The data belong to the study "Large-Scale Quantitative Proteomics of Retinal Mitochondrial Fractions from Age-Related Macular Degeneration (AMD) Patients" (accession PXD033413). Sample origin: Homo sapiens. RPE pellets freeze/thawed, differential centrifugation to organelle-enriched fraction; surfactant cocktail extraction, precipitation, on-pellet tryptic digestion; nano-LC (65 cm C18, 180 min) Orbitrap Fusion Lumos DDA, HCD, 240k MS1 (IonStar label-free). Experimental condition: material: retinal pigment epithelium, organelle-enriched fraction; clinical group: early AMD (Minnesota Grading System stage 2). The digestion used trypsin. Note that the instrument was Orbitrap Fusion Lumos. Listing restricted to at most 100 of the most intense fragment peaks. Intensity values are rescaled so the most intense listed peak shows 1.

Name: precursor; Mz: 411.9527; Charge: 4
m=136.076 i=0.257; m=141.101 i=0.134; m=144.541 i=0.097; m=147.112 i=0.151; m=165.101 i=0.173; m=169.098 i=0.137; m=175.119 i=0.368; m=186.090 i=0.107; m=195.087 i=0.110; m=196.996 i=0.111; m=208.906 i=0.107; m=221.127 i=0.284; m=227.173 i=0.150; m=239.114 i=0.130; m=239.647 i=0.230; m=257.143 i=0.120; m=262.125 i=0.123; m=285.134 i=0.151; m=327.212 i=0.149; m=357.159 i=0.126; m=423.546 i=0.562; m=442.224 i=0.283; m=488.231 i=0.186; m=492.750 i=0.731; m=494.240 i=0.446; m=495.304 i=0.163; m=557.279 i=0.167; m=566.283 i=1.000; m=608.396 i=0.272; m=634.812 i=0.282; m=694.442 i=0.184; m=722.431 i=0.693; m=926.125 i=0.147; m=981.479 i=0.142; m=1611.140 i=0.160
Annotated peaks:
ion	m/z
y1	175.119
y3(2+)	239.647
y6(2+)	442.224
y7(2+)	492.750
y8(2+)	566.283
y9(2+)	634.812
y9(3+)	423.546
y8-H2O(2+)	557.279
internal TH	239.114
internal HF	285.134
Best match: FQTHFTFEEFRR (prob. 99%)
PTMs: none; Formula: C77H105N21O20; Error: -1.7 ppm; Protein's organism: Homo sapiens; Precursor neutral mass: 1643.782 Da; Order taken from the database: F1-T3, F7-E9, F10-R11